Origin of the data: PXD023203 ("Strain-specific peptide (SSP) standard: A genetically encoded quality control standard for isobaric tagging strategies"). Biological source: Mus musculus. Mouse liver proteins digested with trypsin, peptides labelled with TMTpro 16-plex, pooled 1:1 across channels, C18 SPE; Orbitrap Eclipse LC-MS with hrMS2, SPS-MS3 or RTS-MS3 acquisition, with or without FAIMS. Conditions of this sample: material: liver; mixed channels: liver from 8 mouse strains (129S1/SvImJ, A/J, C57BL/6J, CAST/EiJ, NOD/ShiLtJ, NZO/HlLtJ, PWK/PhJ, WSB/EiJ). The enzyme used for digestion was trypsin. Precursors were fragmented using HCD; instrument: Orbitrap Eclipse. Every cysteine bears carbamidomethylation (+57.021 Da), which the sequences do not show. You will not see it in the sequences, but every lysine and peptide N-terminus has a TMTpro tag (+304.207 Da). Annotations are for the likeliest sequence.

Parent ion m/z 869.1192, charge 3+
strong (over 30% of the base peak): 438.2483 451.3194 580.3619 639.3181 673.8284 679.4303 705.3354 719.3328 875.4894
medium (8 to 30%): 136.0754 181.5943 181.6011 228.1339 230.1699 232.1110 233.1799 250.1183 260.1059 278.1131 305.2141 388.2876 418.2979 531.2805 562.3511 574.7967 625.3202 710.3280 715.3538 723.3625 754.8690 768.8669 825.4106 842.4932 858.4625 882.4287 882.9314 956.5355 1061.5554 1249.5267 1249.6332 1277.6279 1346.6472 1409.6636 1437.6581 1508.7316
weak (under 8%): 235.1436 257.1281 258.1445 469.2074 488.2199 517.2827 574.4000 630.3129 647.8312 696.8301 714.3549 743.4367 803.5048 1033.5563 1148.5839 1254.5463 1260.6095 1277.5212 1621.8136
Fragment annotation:
451.3194  y1+ +K
580.3619  y2+ +E
679.4303  y3+ +V
842.4932  y4+ +Y
956.5355  y5+ +N
418.2979  b1+ +L
574.4000  b2+ +R
875.4894  b5+ +GED
438.2483  b5++
1061.5554  b7+ +GE
531.2805  b7++
1148.5839  b8+ +S
574.7967  b8++
1277.6279  b9+ +E
639.3181  b9++
1437.6581  b10+ +C
719.3328  b10++
768.8669  b11++ +V
825.4106  b12++ +I
882.4287  b13++ +N
562.3511  y2-H2O+
743.4367  b4-NH3+
858.4625  b5-NH3+
1260.6095  b9-NH3+
630.3129  b9-H2O++
710.3280  b10-H2O++
1033.5563  a7+
1249.6332  a9+
1409.6636  a10+
228.1339  internal-IN
232.1110  internal-CV-CO
250.1183  internal-NY-CO
260.1059  internal-CV
278.1131  internal-NY
136.0754  immonium Y
305.2141  tag ion
882.9314  b13++ isotope
First choice: LRGEDGESECVINYVEK [confident]
Mods: only the fixed ones
Elemental formula: C99[13C]14H183N25[15N]4O38S
Calculated mass: 2604.3351 Da
Error: +0.3 ppm
Explained intensity: 65%
Cleavages seen: 13 of 16
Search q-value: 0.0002
Source protein: Cytosolic 10-formyltetrahydrofolate dehydrogenase (Aldh1l1, Q8R0Y6)
Position in protein: 395-411
Taxon: Mus musculus
Neutral mass: 2604.336 Da
Order not shown by the fragments: G3-D5, G6-E7